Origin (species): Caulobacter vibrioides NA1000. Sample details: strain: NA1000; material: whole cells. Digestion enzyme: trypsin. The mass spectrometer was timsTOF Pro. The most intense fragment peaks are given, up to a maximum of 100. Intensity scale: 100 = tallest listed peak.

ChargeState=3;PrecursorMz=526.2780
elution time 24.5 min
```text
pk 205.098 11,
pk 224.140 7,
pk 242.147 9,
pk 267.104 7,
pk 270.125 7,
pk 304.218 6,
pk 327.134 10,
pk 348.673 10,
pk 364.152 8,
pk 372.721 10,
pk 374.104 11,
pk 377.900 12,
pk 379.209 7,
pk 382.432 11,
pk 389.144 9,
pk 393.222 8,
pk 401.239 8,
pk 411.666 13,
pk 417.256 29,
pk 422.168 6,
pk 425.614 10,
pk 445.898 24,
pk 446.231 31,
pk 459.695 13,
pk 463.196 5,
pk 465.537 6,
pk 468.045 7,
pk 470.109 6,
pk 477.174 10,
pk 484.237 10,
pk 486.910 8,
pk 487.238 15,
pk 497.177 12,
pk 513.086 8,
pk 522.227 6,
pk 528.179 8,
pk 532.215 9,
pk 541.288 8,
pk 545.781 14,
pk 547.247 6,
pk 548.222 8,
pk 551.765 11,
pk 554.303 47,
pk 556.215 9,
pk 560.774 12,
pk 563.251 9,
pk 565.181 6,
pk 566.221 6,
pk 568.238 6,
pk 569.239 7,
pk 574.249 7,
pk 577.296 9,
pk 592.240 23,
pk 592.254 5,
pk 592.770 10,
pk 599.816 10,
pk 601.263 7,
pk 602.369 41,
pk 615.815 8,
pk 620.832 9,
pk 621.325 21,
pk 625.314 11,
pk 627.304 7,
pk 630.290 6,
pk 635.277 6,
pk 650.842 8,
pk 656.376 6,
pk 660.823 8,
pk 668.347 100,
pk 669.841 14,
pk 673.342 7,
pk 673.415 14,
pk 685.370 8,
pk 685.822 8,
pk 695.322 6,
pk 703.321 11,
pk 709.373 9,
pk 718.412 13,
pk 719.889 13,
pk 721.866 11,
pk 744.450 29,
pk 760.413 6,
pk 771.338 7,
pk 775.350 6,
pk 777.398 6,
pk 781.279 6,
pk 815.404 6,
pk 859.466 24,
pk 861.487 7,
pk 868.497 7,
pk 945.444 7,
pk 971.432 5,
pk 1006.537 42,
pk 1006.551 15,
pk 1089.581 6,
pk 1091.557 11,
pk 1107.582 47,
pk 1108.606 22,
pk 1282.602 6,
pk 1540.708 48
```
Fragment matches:
* 668.347 = y12++
* 1107.582 = y10+
* 554.303 = y10++
* 1006.537 = y9+
* 602.369 = y5+
* 446.231 = y12+++ M+1
* 417.256 = y3+
* 744.450 = y7+
* 445.898 = y12+++
* 859.466 = y8+
* 592.240 = int. PMTFD
* 673.415 = y6+
* 545.781 = y10-NH3++
* 372.721 = y7++
* 242.147 = b3+
* 709.373 = y13-NH3++
* 224.140 = b3-H2O+
* 1089.581 = y10-H2O+
* 656.376 = y6-NH3+
Peptide matches:
1) AAVPMTFDAAGKNKR, probability 0.99
Modifications: none
Calculated monoisotopic mass: 1575.8191 Da
Error: -4.4 ppm
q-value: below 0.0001
Protein: Vitamin B12 receptor (CCNA_01826, A0A0H3C7I0)
Position in protein: 312-326
Species: Caulobacter vibrioides
Measured neutral mass: 1575.812 Da
Order not shown by the fragments: A1-V3, P4-M5, G11-K12, N13-R15